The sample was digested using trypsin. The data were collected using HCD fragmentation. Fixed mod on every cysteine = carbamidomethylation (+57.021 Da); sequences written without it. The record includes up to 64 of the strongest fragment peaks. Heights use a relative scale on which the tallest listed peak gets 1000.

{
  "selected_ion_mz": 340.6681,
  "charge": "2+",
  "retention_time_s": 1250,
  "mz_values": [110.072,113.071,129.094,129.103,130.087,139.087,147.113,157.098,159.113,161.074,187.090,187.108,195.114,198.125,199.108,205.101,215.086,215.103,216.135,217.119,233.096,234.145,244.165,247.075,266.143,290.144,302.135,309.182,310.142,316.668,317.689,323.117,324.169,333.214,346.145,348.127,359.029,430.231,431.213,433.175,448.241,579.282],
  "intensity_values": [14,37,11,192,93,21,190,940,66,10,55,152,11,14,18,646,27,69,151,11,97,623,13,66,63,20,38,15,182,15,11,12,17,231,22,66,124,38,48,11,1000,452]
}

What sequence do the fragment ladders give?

Precursor at m/z 340.6681 and 2+, hence neutral mass 679.322 Da.

The y series is read from the C-terminus and starts from water plus a proton (19.018):
y1 147.113: +128.095 = K
y2 234.145: +87.032 = S
y3 333.214: +99.069 = V
y4 448.241: +115.027 = D
y5 579.282: +131.041 = M
MH+ minus the last y ion: 101.05 = T

b-ion ladder, read starting at the N-terminus, from a single proton (1.007):
b2 233.096: +232.089 = a mass that would fit M + T
b3 348.127: +115.031 = D
Beyond the last b ion, up to the whole peptide (MH+, less water): 314.19 = a mass that would fit K + W

This spectrum was matched to TMDVSK, which has a computed mass of 679.321 Da.

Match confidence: 99%
Fragment annotation: y1-H2O = 129.103 | y1-NH3 = 130.087 | y1 = 147.113 | int VS-CO = 159.113 | int VS = 187.108 | a2 = 205.101 | b2-H2O = 215.086 | int DV = 215.103 | y2-H2O = 216.135 | y2-NH3 = 217.119 | b2 = 233.096 | y2 = 234.145 | int MD = 247.075 | y5 2+ = 290.144 | int DVS = 302.135 | y3 = 333.214 | int MDV = 346.145 | b3 = 348.127 | y4-H2O = 430.231 | y4-NH3 = 431.213 | int MDVS = 433.175 | y4 = 448.241 | y5 = 579.282